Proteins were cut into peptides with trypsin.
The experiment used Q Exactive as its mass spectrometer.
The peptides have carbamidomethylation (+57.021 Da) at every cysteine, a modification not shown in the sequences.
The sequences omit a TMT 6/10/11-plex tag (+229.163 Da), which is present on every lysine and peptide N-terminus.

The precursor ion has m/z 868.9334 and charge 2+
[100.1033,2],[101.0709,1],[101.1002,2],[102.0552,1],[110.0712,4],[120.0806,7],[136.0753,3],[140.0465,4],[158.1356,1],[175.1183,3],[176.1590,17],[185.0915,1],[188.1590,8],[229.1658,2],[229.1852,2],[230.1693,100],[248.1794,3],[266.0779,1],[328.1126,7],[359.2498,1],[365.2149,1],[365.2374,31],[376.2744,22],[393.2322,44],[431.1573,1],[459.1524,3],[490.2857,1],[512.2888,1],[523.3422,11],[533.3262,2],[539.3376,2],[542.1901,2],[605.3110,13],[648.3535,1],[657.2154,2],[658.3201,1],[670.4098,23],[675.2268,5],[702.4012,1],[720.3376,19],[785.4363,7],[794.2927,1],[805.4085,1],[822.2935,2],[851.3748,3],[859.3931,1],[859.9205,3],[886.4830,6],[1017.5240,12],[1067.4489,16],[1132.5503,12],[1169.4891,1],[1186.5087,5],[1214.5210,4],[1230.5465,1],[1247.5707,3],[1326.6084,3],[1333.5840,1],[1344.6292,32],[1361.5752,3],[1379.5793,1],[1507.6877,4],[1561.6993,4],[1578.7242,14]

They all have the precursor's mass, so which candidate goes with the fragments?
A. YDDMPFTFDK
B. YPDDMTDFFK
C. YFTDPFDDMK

The answer is B.

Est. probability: 99%
Peaks accounted for:
- y(1), 376.27
- y(2), 523.34
- y(3), 670.41
- y(4), 785.44
- y(5), 886.48
- y(6), 1017.52
- y(7), 1132.55
- y(8), 1247.57
- y(9), 1344.63
- b(1), 393.23
- b(2), 490.29
- b(3), 605.31
- b(4), 720.34
- b(5), 851.37
- b(7), 1067.45
- b(8), 1214.52
- b(9), 1361.58
- y(1)-NH3, 359.25
- y(8)-NH3, 1230.55
- y(9)-H2O, 1326.61
- a(1), 365.24
- a(9), 1333.58
- parent-H2O 2+, 859.92
- PDD internal, 328.11
- PDDM internal, 459.15
- PDDMTD internal, 675.23
- Imm-F, 120.08
- Imm-Y, 136.08
- tag ion, 230.17